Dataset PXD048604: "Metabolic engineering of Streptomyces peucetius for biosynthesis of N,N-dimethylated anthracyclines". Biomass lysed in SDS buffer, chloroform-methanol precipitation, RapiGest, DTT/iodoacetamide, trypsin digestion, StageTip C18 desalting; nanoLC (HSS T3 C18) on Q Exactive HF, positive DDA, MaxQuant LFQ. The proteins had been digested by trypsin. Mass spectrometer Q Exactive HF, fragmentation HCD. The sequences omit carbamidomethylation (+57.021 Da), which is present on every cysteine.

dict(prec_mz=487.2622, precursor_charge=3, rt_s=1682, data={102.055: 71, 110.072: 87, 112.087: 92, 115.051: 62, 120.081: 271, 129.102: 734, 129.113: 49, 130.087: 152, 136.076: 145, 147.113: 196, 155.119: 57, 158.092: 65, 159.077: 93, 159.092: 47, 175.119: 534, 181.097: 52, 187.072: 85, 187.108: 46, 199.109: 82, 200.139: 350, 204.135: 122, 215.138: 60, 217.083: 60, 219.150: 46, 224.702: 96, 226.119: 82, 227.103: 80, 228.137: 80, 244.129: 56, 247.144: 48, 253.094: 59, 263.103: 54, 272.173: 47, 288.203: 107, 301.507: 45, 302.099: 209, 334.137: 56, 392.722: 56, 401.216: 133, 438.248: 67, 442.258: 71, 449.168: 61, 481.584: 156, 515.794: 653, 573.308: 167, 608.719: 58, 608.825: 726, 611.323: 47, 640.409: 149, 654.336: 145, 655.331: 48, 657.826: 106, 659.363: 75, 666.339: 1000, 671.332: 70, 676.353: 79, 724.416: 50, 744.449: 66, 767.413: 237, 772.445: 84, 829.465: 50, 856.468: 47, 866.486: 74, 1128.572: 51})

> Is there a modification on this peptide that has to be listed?
None.

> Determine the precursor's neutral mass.
1458.765 Da, the result of (m/z minus 1.00728) times 3.

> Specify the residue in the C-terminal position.
Arginine (R).

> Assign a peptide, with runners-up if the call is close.
KDADFVLNRPER
Probability correct: 99%

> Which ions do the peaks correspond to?
- 102.055: imm. E
- 112.087: imm. R-NH3
- 120.081: imm. F
- 129.113: imm. R
- 158.092: y1-NH3
- 159.077: int. DA-CO
- 175.119: y1
- 187.072: int. DA
- 219.150: int. FV-CO
- 226.119: b2-H2O
- 227.103: b2-NH3
- 244.129: b2
- 247.144: int. FV
- 263.103: int. DF
- 302.099: int. DAD
- 334.137: int. ADF
- 392.722: y6++
- 401.216: y3
- 442.258: y7++
- 449.168: int. DADF
- 481.584: parent-NH3+++
- 515.794: y8++
- 573.308: y9++
- 608.825: y10++
- 654.336: y5-NH3
- 657.826: y11-NH3++
- 666.339: y11++
- 767.413: y6-NH3
- 866.486: y7-NH3
- 1128.572: y9-NH3

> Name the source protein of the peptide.
3-isopropylmalate dehydratase small subunit (leuD, A0ABY6IFC1), residues 48 to 59.

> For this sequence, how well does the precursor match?
By calculation the m/z is 487.2599, which means an error of +4.7 ppm.

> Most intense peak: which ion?
That's y11++ at m/z 666.339, in other words the last 11 residues (DADFVLNRPER), charge 2+.